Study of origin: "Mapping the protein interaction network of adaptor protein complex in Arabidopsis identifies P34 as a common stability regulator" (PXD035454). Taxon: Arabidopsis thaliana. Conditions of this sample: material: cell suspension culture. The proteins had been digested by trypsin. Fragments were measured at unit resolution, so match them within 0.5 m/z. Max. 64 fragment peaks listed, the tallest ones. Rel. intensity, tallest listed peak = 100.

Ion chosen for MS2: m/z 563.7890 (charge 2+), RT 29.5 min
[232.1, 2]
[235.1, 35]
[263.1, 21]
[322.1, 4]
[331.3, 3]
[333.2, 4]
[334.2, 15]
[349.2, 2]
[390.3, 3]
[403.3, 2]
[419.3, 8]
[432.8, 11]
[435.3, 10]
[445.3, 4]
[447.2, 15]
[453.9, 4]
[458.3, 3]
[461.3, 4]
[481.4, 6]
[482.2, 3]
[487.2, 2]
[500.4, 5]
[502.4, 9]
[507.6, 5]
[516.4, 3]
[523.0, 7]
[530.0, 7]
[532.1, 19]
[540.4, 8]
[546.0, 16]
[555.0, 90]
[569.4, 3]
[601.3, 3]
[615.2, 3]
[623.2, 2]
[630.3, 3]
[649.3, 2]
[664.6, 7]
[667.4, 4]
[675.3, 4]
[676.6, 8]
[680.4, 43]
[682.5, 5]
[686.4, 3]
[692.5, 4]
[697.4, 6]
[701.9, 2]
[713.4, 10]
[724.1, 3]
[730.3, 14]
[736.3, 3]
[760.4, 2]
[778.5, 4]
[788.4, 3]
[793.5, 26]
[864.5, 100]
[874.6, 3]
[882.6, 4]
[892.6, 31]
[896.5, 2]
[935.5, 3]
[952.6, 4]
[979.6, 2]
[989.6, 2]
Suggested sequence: YVALNMLM[Oxidation]R
Assignment confidence: high
Modified residues: oxidation on M8
Precursor error: -3.6 ppm
Order taken from the database: Y1-V2, N5-M6
Explained peaks: a2 at 235.1 | b2 at 263.1 | y2 at 322.1 | b3 at 334.2 | a4 at 419.3 | y7^2+ at 432.8 | y3 at 435.3 | b4 at 447.2 | prec-H2O^2+ at 555.0 | b6-NH3 at 675.3 | y5 at 680.4 | b6 at 692.5 | b7-NH3 at 788.4 | y6 at 793.5 | y7 at 864.5 | b8-NH3 at 935.5 | b8 at 952.6